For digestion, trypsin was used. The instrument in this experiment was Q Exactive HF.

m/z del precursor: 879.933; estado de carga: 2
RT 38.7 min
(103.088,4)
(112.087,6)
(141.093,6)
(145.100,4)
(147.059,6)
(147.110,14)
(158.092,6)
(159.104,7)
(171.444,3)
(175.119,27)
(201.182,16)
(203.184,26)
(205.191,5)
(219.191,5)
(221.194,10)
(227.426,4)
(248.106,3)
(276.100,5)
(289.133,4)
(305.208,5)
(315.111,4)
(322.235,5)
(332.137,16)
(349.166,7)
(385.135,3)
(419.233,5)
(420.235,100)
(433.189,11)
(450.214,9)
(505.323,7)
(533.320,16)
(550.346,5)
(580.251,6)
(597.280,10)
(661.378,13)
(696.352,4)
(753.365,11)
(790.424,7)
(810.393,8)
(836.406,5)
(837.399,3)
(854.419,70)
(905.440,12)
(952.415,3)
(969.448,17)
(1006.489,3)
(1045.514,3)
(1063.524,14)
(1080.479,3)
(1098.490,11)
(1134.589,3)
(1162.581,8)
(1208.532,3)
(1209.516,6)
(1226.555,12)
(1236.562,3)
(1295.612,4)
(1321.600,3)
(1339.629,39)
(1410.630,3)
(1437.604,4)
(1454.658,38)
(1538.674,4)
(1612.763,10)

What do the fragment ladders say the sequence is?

With m/z 879.933 and charge 2+, the precursor has a neutral mass of 1757.851 Da.

Start at 19.018 (water plus a proton) and follow the y series from the C-terminus:
y1 175.119: +156.101 = R
y 349.166: +174.047 = a mass that would fit S + S
y 450.214: +101.048 = T
y 597.280: +147.066 = F
y 696.352: +99.072 = V
y 753.365: +57.013 = G
y 854.419: +101.054 = T
y 969.448: +115.029 = D
y 1098.490: +129.042 = E
y 1226.555: +128.065 = Q
y 1339.629: +113.074 = L/I
The last y ion falls 419.23 short of MH+, which corresponds to D with the terminal +304.21

The b-ion series, read from the N-terminus, with a start of 1.007 (one proton):
b1 420.235: +419.228 = D with the terminal +304.21
b2 533.320: +113.085 = L/I
b3 661.378: +128.058 = Q
b4 790.424: +129.046 = E
b5 905.440: +115.016 = D
b6 1006.489: +101.049 = T
b7 1063.524: +57.035 = G
b8 1162.581: +99.057 = V

That gives [iTRAQ8plex]-DLQEDTGVFT{174.047}R; these steps do not settle the rest. Each L may be isoleucine.

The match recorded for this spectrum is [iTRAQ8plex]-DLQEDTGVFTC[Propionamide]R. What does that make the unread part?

- C[Propionamide]: calculated 174.046, observed 174.047
Peptide mass: 1757.856 Da (calculated).

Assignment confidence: probable
Fragment matches:
| m/z | ion |
|---|---|
| 175.119 | y_1 |
| 349.166 | y_2 |
| 450.214 | y_3 |
| 597.280 | y_4 |
| 696.352 | y_5 |
| 753.365 | y_6 |
| 854.419 | y_7 |
| 969.448 | y_8 |
| 1098.490 | y_9 |
| 1226.555 | y_10 |
| 1339.629 | y_11 |
| 420.235 | b_1 |
| 533.320 | b_2 |
| 661.378 | b_3 |
| 790.424 | b_4 |
| 905.440 | b_5 |
| 1006.489 | b_6 |
| 1063.524 | b_7 |
| 1162.581 | b_8 |
| 158.092 | y_1-NH3 |
| 332.137 | y_2-NH3 |
| 433.189 | y_3-NH3 |
| 580.251 | y_4-NH3 |
| 836.406 | y_7-H2O |
| 837.399 | y_7-NH3 |
| 952.415 | y_8-NH3 |
| 1080.479 | y_9-H2O |
| 1208.532 | y_10-H2O |
| 1209.516 | y_10-NH3 |
| 1321.600 | y_11-H2O |
| 1045.514 | b_7-H2O |
| 505.323 | a_2 |
| 1134.589 | a_8 |
| 248.106 | internal TC[Propionamide]-CO |
| 276.100 | internal TC[Propionamide] |
| 112.087 | immonium R-NH3 |